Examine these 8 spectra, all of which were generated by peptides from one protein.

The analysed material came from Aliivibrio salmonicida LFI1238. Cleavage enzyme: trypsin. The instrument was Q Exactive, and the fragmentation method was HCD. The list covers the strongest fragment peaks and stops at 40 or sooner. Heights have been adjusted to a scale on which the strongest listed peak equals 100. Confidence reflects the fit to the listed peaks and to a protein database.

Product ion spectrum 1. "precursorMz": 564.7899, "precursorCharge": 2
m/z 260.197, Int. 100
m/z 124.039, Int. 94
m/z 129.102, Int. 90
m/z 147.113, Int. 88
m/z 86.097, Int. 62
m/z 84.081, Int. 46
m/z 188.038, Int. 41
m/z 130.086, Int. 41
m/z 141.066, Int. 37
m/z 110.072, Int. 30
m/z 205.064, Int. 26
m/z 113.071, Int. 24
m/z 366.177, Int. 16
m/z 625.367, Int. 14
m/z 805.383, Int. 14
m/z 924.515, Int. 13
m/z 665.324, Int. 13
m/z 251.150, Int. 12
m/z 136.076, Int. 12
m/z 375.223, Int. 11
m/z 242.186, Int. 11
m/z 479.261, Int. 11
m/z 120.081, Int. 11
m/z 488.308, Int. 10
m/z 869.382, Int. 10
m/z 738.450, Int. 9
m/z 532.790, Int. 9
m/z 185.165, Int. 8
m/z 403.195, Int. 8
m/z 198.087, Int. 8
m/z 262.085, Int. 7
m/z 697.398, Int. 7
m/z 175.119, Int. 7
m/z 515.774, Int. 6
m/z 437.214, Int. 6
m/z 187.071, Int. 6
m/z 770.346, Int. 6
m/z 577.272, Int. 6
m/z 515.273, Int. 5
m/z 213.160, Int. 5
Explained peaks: 84.081 immonium K-NH3 | 86.097 immonium L/I | 110.072 immonium H | 129.102 y1-H2O | 130.086 y1-NH3 | 141.066 b2-CH4SO | 147.113 y1 | 187.071 internal GE | 198.087 b3-CH4SO | 205.064 b2 | 242.186 y2-H2O | 251.150 internal LH | 260.197 y2 | 262.085 b3 | 366.177 internal HLD | 375.223 y3 | 437.214 internal GELH | 479.261 internal LHLD | 488.308 y4 | 532.790 p-CH4SO++ | 577.272 b6-CH4SO | 625.367 y5 | 738.450 y6 | 805.383 b8-CH4SO | 869.382 b8 | 924.515 y8
Ranking: {"GM(ox)GELHLDIK": "99%"}

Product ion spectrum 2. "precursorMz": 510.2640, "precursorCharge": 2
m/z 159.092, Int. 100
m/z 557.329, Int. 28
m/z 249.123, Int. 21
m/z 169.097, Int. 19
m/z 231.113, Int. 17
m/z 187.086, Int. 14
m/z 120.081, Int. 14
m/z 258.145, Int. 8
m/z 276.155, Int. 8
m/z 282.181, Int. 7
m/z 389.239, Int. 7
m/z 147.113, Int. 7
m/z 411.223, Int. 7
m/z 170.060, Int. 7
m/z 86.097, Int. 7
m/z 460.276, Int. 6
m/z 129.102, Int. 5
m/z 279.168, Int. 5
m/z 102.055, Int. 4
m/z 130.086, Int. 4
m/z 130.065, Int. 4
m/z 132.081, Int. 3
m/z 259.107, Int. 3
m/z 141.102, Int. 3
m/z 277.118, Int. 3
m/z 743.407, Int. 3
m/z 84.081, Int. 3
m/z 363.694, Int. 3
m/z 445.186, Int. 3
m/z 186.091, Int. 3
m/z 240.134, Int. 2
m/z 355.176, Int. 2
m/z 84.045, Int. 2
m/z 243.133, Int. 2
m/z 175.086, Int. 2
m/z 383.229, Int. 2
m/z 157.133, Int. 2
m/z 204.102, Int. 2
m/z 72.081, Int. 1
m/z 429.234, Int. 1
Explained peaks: 84.045 immonium E-H2O | 84.081 immonium K-NH3 | 86.097 immonium L/I | 102.055 a1 | 120.081 immonium F | 129.102 y1-H2O | 130.086 y1-NH3 | 141.102 internal PA-CO | 147.113 y1 | 159.092 immonium W | 169.097 internal PA | 243.133 internal IE | 249.123 a2 | 258.145 y2-H2O | 259.107 b2-H2O | 276.155 y2 | 277.118 b2 | 279.168 y5++ | 282.181 internal PAI | 355.176 internal WPA | 363.694 y6-NH3++ | 389.239 y3 | 411.223 internal PAIE | 445.186 b3-H2O | 460.276 y4 | 557.329 y5 | 743.407 y6
Ranking: {"EFWPAIEK": "99%"}

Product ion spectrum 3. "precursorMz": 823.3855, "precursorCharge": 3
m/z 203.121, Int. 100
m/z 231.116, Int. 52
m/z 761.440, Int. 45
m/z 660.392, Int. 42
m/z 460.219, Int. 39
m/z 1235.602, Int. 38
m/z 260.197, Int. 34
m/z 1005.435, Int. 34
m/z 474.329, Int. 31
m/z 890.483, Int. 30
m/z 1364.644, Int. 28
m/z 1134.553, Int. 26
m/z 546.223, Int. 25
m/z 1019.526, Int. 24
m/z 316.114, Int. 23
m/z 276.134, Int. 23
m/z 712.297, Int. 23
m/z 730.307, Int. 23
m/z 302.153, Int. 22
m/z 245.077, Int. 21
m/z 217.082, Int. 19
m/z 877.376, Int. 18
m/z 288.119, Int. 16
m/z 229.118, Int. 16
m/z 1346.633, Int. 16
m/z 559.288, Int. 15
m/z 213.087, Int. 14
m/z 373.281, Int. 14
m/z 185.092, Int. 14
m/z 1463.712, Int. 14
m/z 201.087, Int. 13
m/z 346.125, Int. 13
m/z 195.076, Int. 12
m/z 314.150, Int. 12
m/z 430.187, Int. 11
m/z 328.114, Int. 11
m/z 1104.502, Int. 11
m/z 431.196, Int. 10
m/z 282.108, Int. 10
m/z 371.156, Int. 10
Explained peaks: 185.092 internal PS | 201.087 internal AE | 203.121 a2 | 213.087 internal DP | 217.082 internal TD | 229.118 internal VE | 231.116 b2 | 245.077 internal ED | 260.197 y2 | 276.134 internal FQ | 288.119 internal ETG | 302.153 b3 | 316.114 internal AED | 328.114 internal ETD-H2O | 346.125 internal ETD | 373.281 y3 | 431.196 b4 | 460.219 internal PSFQ | 474.329 y4 | 546.223 b5 | 559.288 internal PSFQV | 660.392 y6 | 712.297 b7-H2O | 730.307 b7 | 761.440 y7 | 877.376 b8 | 890.483 y8 | 1005.435 b9 | 1019.526 y9 | 1104.502 b10 | 1134.553 y10 | 1235.602 y11 | 1346.633 y12-H2O | 1364.644 y12 | 1463.712 y13
Ranking: {"MVAEDPSFQVETDEETGETILK": "99%"}

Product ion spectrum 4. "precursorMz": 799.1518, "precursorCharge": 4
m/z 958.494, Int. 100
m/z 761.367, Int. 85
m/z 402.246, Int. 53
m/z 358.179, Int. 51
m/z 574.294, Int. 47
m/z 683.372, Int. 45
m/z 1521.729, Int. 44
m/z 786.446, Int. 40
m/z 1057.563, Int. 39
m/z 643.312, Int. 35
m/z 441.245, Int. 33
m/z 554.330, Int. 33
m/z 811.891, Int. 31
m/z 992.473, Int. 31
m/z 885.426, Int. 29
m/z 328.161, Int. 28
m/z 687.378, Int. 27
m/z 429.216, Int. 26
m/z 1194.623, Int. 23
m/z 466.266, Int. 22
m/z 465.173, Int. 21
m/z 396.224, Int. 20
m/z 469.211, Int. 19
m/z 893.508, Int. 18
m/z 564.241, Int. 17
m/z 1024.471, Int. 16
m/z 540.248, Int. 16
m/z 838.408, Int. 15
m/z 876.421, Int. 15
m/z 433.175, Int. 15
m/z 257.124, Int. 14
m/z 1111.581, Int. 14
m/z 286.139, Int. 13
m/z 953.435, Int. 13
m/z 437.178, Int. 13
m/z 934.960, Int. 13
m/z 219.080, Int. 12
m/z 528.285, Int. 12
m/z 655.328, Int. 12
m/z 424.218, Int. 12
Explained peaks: 219.080 internal M(ox)A | 257.124 internal GAQ | 286.139 internal AVD | 328.161 b4 | 358.179 internal PIM(ox) | 402.246 y3 | 424.218 b5-NH3 | 429.216 internal PIM(ox)A | 433.175 internal M(ox)AVD | 441.245 b5 | 465.173 internal PDDH | 528.285 internal PIM(ox)AV | 554.330 b6 | 564.241 internal PDDHV | 574.294 y5 | 643.312 internal PIM(ox)AVD | 655.328 y12++ | 683.372 b7 | 687.378 y6 | 761.367 y14++ | 786.446 y7 | 811.891 y15++ | 876.421 y16-H2O++ | 885.426 y16++ | 893.508 b9 | 934.960 y17++ | 958.494 y9 | 992.473 y18++ | 1057.563 y10 | 1111.581 b11 | 1194.623 y11 | 1521.729 y14
Ranking: {"AGAQLLEPIM(ox)AVDVFTPDDHVGDVIGDLNR": "99%"}
Probable co-eluting peptide: AGNVSAQQVIQSWADADWFTAK, charge 3, m/z 798.39; its peaks: 466.266 y4 | 838.408 y7 | 953.435 y8 | 1024.471 y9

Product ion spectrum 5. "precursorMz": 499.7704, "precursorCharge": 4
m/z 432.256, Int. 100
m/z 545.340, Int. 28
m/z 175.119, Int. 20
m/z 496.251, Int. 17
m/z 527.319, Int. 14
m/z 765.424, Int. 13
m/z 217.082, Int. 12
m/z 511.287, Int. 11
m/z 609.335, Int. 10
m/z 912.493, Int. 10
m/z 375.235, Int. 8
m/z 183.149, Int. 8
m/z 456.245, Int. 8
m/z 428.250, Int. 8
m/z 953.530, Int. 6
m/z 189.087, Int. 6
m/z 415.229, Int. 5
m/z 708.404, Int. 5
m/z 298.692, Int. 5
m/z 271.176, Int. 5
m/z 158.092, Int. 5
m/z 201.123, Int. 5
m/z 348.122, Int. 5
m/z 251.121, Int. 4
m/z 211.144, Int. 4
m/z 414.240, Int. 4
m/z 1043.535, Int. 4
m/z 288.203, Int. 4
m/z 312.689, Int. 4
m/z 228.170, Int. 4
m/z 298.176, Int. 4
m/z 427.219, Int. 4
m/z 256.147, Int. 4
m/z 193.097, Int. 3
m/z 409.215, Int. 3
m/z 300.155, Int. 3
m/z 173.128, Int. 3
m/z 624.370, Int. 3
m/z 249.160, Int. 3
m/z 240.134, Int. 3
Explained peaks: 158.092 y1-NH3 | 173.128 internal LS-CO | 175.119 y1 | 189.087 internal SE-CO | 201.123 internal LS | 211.144 b2-NH3 | 217.082 internal SE | 228.170 b2 | 271.176 y2-NH3 | 288.203 y2 | 298.176 internal PLS | 300.155 internal ADI | 312.689 b6++ | 348.122 internal SEM | 375.235 y3 | 415.229 y4-NH3 | 427.219 internal PLSE | 428.250 internal KADI | 432.256 y4 | 527.319 b5 | 545.340 y5 | 624.370 b6 | 708.404 y6 | 765.424 y7 | 912.493 y8 | 953.530 b9 | 1043.535 y9
Ranking: {"VKADIPLSEMFGYIGSLR": "99%"}

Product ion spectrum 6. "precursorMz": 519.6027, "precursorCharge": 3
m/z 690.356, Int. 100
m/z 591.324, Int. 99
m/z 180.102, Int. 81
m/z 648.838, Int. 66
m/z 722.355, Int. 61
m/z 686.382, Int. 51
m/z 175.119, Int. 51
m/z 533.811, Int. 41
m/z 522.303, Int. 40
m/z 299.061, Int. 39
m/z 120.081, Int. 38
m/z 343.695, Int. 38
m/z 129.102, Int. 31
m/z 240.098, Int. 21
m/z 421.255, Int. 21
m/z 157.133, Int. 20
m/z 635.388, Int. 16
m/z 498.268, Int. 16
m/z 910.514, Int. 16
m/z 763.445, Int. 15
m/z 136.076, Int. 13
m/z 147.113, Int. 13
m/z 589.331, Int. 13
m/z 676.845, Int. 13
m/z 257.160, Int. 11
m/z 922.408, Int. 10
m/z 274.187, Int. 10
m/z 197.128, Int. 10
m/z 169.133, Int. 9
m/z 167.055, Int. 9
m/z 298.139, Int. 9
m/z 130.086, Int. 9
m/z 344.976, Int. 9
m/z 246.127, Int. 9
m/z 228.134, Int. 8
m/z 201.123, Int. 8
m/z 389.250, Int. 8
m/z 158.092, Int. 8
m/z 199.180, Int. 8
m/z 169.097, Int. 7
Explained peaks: 120.081 immonium F | 158.092 y1-NH3 | 175.119 y1 | 197.128 b2-CH4SO | 257.160 y2-NH3 | 274.187 y2 | 421.255 y3 | 498.268 p-CH4SO+++ | 522.303 y4 | 533.811 y9++ | 591.324 y10++ | 635.388 y5 | 648.838 y11++ | 690.356 y12-CH4SO++ | 722.355 y12++ | 763.445 y7 | 910.514 y8 | 922.408 b8
Ranking: {"IM(ox)DDRFGALTFVR": "99%"}

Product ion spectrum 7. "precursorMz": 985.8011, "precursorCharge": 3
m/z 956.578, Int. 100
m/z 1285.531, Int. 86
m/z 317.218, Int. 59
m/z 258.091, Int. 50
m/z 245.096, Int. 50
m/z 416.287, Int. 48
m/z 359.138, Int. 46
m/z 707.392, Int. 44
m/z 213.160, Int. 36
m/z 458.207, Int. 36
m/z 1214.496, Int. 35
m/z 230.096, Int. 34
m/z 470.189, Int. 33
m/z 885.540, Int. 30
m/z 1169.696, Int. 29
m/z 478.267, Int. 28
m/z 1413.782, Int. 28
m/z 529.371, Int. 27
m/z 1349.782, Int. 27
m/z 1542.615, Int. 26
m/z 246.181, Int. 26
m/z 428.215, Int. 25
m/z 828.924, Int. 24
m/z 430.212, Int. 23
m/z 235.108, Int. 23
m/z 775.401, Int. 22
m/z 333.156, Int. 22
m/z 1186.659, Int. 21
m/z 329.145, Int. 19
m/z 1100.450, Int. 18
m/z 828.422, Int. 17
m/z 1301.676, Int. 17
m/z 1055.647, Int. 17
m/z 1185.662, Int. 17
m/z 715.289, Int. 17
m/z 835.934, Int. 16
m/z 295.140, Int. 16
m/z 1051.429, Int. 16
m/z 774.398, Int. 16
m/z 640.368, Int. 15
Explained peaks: 213.160 internal VI | 230.096 internal PC(cam)-CO | 235.108 internal FS | 245.096 internal PM(ox) | 246.181 y2 | 258.091 internal PC(cam) | 317.218 y3 | 329.145 internal AEQ | 333.156 b3 | 359.138 internal PM(ox)N | 416.287 y4 | 428.215 internal VAEQ | 458.207 internal PM(ox)NV | 529.371 y5 | 707.392 y13++ | 715.289 internal PC(cam)PM(ox)NV | 835.934 y15++ | 885.540 y8 | 956.578 y9 | 1051.429 b9 | 1055.647 y10 | 1100.450 b19++ | 1169.696 y11 | 1214.496 b10 | 1285.531 b11 | 1349.782 y13-CH4SO | 1413.782 y13 | 1542.615 b13
Ranking: {"GQFSMEFSHYAPC(cam)PM(ox)NVAEQVIVAVK": "99%"}

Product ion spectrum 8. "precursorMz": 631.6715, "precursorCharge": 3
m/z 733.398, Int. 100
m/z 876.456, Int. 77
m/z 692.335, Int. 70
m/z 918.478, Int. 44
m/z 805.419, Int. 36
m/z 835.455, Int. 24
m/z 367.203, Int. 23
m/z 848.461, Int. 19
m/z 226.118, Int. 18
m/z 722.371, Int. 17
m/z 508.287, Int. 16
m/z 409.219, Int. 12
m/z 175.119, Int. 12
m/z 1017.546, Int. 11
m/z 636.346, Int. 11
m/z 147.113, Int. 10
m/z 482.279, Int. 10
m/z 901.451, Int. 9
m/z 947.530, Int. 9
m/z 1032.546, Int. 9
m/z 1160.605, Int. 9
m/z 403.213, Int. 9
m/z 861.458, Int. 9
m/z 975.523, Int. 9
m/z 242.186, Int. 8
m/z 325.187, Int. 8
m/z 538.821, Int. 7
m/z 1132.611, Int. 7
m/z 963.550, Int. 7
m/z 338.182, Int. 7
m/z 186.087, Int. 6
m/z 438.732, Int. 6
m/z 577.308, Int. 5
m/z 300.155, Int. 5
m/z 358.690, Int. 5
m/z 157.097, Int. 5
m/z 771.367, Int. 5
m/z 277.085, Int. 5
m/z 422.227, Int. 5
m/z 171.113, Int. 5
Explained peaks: 157.097 internal GV | 171.113 internal AV | 175.119 y1 | 186.087 internal GQ | 226.118 internal QP | 300.155 internal DLA | 325.187 internal PQV | 338.182 y2 | 358.690 y6-NH3++ | 367.203 y6++ | 403.213 b7++ | 409.219 y3 | 438.732 b8++ | 508.287 y4 | 577.308 b5 | 636.346 y5 | 692.335 b6 | 733.398 y6 | 805.419 b7 | 848.461 a8 | 861.458 y7 | 876.456 b8 | 901.451 y8-NH3 | 918.478 y8 | 947.530 a9 | 975.523 b9 | 1017.546 y9 | 1032.546 b10 | 1132.611 a11 | 1160.605 b11
Ranking: {"RTYGVDLAVGQPQVAYR": "99%"}

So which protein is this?
Elongation factor G (fusA, B6ENH1).

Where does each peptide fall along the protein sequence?
IMDDRFGALTFVR (314-326), MVAEDPSFQVETDEETGETILK (427-448), GMGELHLDIK (449-458), RTYGVDLAVGQPQVAYR (464-480), EFWPAIEK (533-540), AGAQLLEPIMAVDVFTPDDHVGDVIGDLNR (593-622), VKADIPLSEMFGYIGSLR (639-656), GQFSMEFSHYAPCPMNVAEQVIVAVK (663-688).

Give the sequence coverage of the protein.
Coverage: 144 of 694 residues, 21%.